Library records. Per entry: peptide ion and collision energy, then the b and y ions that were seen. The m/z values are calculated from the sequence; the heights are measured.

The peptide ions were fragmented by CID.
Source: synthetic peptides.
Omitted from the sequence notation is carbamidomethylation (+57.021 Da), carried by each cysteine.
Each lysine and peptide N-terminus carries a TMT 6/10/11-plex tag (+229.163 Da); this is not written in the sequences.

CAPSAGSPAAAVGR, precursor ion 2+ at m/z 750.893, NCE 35
1040.548/100 [y12];390.201/48 [b1];461.238/39 [b2];1111.585/34 [y13];943.496/23 [y11];860.413/18 [b7];556.296/17 [y13^2];544.320/16 [y6];728.405/16 [y8];785.426/15 [y9]
957.466/14 [b8];641.373/12 [y7];716.360/11 [b5];558.291/8 [b3];645.323/8 [b4];856.464/8 [y10];1170.578/7 [b11];1326.667/7 [b13];1099.540/6 [b10];1269.646/6 [b12]
473.283/5 [y5];773.381/5 [b6];1028.503/5 [b9];402.246/3 [y4];331.209/2 [y3];232.140/1 [y2]

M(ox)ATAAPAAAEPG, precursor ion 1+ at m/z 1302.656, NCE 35
1130.571/100 [b10];691.365/38 [b5];1001.529/21 [b9];930.492/15 [b8];620.328/13 [b4];859.455/8 [b7];612.299/4 [y7];549.290/3 [b3];1227.624/3 [b11];683.336/2 [y8]
448.243/1 [b2];788.417/1 [b6]

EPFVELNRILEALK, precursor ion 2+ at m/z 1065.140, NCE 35
886.038/100 [y13^2];376.276/26 [y1];820.964/18 [b12^2];1771.068/18 [y13];877.506/16 [b13^2];560.397/15 [y3];915.608/14 [y6];489.360/12 [y2];1754.005/12 [b13];785.446/11 [b11^2]
831.445/11 [b5];1569.884/11 [b11];359.213/9 [b1];649.922/9 [y9^2];802.524/8 [y5];944.529/8 [b6];1298.836/7 [y9];702.402/6 [b4];1427.878/6 [y10];603.334/5 [b3]
689.440/5 [y4];1185.752/4 [y8];456.266/3 [b2];763.977/3 [y11^2];1440.841/3 [b10];664.382/2 [b9^2];714.443/2 [y10^2];837.511/2 [y12^2];1071.709/2 [y7];1214.673/2 [b8]
1327.757/2 [b9];1526.947/2 [y11];1640.921/2 [b12];536.358/1 [y7^2];720.924/1 [b10^2];1674.015/1 [y12]

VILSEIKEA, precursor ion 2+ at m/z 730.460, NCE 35
685.937/100 [b8^2];621.415/69 [b7^2];1131.682/64 [y8];905.514/58 [y6];1018.598/55 [y7];329.239/48 [b1];442.323/48 [b2];555.407/37 [b3];689.440/33 [y4];576.355/28 [y3]
771.481/28 [b5];818.482/17 [y5];884.565/17 [b6];642.439/14 [b4]

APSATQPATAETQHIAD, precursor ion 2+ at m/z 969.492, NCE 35
867.455/100 [b15^2];810.913/87 [b14^2];902.973/87 [b16^2];785.435/27 [b6];1483.759/21 [b13];1153.548/13 [y11];1125.610/8 [b10];1254.653/8 [b11];953.525/7 [b8];884.411/6 [y8]
1054.573/6 [b9];1355.700/6 [b12];1637.777/6 [y16];657.377/5 [b5];813.374/4 [y7];301.207/3 [b1];455.225/3 [y4];684.331/3 [y6];691.831/3 [y13^2];819.392/3 [y16^2]
882.488/3 [b7];556.329/2 [b4];727.350/2 [y14^2];985.458/2 [y9];485.292/1 [b3];528.751/1 [y10^2];1056.496/1 [y10];1620.818/1 [b14]

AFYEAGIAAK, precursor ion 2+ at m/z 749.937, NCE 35
518.350/100 [y3];740.382/97 [b4];688.456/82 [y5];981.524/82 [b7];868.440/74 [b6];1051.599/74 [y8];759.493/72 [y6];1052.561/66 [b8];1198.667/64 [y9];811.419/61 [b5]
888.535/58 [y7];611.339/55 [b3];448.276/50 [b2];376.276/48 [y1];447.313/47 [y2];301.207/33 [b1];1123.599/32 [b9];631.434/25 [y4];444.771/2 [y7^2]